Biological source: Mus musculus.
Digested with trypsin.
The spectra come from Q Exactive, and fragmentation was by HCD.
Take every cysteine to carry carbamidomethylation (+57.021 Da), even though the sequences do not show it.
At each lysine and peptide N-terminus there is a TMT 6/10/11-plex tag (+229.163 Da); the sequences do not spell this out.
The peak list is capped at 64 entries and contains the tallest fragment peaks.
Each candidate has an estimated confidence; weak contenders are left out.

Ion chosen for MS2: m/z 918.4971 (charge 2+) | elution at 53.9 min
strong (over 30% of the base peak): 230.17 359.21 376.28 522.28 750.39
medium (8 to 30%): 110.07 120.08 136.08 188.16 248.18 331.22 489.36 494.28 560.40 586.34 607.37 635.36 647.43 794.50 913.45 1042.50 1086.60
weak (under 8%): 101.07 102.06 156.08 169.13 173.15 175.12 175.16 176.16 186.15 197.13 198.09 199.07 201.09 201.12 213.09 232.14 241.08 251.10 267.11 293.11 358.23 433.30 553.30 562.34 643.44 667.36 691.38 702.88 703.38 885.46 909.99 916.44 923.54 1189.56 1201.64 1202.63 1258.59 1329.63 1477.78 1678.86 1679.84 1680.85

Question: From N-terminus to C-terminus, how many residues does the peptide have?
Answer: Residues: 11.

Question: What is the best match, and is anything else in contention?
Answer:
- EYIDYEFSALK - 0.99

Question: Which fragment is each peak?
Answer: 102.06: E immonium | 120.08: F immonium | 136.08: Y immonium | 230.17: cleaved tag | 293.11: internal-YE | 331.22: a1 | 359.21: b1 | 376.28: y1 | 489.36: y2 | 494.28: a2 | 522.28: b2 | 560.40: y3 | 607.37: a3 | 635.36: b3 | 647.43: y4 | 750.39: b4 | 794.50: y5 | 885.46: a5 | 913.45: b5 | 923.54: y6 | 1042.50: b6 | 1086.60: y7 | 1189.56: b7 | 1201.64: y8 | 1202.63: y8 iso1 | 1258.59: b8-H2O | 1329.63: b9-H2O | 1477.78: y10

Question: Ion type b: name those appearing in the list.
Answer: b1, b2, b3, b4, b5, b6 and b7.